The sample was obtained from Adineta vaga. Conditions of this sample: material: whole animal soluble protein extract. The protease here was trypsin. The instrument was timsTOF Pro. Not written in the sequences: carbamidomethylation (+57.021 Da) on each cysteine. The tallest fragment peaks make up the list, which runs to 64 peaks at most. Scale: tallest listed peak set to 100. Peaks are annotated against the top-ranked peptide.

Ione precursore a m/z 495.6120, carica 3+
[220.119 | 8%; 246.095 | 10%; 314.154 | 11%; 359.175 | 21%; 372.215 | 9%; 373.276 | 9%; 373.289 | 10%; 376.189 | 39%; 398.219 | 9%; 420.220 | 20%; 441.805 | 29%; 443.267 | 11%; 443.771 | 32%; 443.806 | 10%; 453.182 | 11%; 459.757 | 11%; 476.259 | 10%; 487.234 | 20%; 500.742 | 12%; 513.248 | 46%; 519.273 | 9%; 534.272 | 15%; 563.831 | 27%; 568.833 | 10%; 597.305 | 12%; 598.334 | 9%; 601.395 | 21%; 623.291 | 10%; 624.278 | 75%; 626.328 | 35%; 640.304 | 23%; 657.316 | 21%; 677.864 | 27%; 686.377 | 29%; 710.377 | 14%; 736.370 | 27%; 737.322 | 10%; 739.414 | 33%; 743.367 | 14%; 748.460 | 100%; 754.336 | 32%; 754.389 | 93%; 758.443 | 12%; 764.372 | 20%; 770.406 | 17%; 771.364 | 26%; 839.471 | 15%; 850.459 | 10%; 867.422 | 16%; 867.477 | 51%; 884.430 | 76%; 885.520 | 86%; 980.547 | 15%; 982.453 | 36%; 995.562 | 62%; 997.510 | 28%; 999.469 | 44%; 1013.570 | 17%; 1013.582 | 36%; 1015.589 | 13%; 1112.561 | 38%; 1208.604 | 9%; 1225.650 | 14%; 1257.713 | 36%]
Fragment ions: b3 359.175; y3 373.276; FID internal 376.189; HFI internal 398.219; y7++ 443.267; NMLQ internal 487.234; HFID internal 513.248; y9++ 563.831; y5 601.395; y11-NH3++ 677.864; y11++ 686.377; y6 748.460; b7-NH3 867.422; b7 884.430; y7 885.520; y8-H2O 995.562; b8 997.510; y8 1013.582; b9 1112.561; b10-NH3 1208.604; b10 1225.650; y10 1257.713
First choice: LNMLQHFIDIIK
Probability: 0.90
Also possible: nothing close
PTMs: none
Chemical formula: C69H113N17O17S
Calculated monoisotopic mass: 1483.8221 Da
Precursor mass error: -5.3 ppm
Matched intensity: 46%
Backbone bonds with an ion: 10 of 11
Residues whose order the peaks leave open: I11-K12